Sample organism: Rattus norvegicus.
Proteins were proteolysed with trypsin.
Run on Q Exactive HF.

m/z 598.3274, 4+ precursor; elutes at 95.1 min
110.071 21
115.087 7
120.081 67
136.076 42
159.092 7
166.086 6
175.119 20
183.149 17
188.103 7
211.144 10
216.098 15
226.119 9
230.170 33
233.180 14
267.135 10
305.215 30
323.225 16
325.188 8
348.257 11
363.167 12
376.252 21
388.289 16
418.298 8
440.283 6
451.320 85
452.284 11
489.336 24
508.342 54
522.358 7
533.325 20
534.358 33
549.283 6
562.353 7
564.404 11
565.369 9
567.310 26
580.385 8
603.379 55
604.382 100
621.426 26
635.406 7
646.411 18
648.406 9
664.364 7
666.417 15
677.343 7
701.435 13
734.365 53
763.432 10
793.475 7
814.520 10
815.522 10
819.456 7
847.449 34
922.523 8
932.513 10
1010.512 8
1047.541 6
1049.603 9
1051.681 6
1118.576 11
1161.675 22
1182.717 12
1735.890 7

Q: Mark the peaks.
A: y1 at 451.320, y2 at 508.342, y3 at 621.426, b2 at 549.283, b3 at 677.343, b4 at 734.365, b5 at 847.449, b6 at 1010.512, a5 at 819.456, Imm-Y at 136.076, cleaved tag at 305.215

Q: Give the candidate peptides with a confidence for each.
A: [TMTpro]-EDQGIYTC[Carbamidomethyl]VATNILGK[TMTpro]
Chance of being right: 99%

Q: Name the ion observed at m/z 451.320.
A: m/z 451.320 is identified as y1, representing the last residue (K), charge 1+.

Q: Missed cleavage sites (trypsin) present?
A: None were missed.